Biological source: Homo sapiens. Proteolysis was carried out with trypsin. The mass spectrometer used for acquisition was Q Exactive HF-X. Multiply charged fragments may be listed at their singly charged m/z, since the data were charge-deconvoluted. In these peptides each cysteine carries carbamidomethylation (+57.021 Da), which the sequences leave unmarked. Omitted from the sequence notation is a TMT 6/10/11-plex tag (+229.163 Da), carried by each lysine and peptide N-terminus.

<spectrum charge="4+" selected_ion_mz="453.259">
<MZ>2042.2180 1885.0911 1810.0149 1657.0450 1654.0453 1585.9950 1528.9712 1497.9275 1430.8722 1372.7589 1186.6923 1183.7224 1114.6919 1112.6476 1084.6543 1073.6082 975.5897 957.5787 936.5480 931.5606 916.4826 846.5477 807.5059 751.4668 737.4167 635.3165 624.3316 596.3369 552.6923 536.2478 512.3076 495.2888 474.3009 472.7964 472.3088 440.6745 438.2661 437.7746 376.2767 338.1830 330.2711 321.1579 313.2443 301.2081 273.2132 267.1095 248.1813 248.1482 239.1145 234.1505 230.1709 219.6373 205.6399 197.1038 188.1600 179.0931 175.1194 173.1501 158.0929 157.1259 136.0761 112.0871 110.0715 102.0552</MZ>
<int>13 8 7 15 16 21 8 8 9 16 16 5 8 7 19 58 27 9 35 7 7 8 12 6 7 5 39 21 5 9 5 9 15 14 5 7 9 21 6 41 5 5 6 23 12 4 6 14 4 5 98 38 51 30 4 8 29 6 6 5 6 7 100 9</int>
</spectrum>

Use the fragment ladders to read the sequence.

For the precursor at m/z 453.259 in charge state 4+, the neutral mass is 1809.007 Da.

From a start of water plus a proton (19.018), the y ions read from the C-terminal end:
y1 175.1194: +156.1016 = R
y 807.5059: +632.3865 = residues left unassigned
y 936.5480: +129.0421 = E
y 1073.6082: +137.0602 = H
y 1186.6923: +113.0841 = L/I
y 1372.7589: +186.0666 = maybe W, or A + D, or E + G; order not shown
From the final y ion to the full peptide (MH+): 437.26 = maybe A + H, after taking off the terminal +229.16; order not shown

b ladder, starting at 1.007 for a proton, read from the N-terminus:
b1 301.2081: +300.2008 = A with the terminal +229.16
b2 438.2661: +137.0580 = H
b3 495.2888: +57.0227 = G
b4 624.3316: +129.0428 = E
b5 737.4167: +113.0851 = L/I

Result: AHGELHE<632.3865>R, incomplete where a mass is shown. L = Leu or Ile.

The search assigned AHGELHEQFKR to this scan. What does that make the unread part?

QFK[+229.1629] weighs 632.385, for the gap of 632.3865.
The whole peptide comes to 1809.005 Da, against 1809.007 measured.

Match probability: 99%
Explained peaks:
- 102.0552: Imm-E
- 110.0715: Imm-H
- 112.0871: Imm-R-NH3
- 158.0929: y1-NH3
- 175.1194: y1
- 219.6373: b2++
- 230.1709: intact tag
- 239.1145: internal HE-CO
- 248.1482: b3++
- 267.1095: internal HE
- 273.2132: a1
- 301.2081: b1
- 438.2661: b2
- 495.2888: b3
- 596.3369: a4
- 624.3316: b4
- 737.4167: b5
- 807.5059: y4
- 936.5480: y5
- 1073.6082: y6
- 1186.6923: y7
- 1372.7589: y9
- 1810.0149: p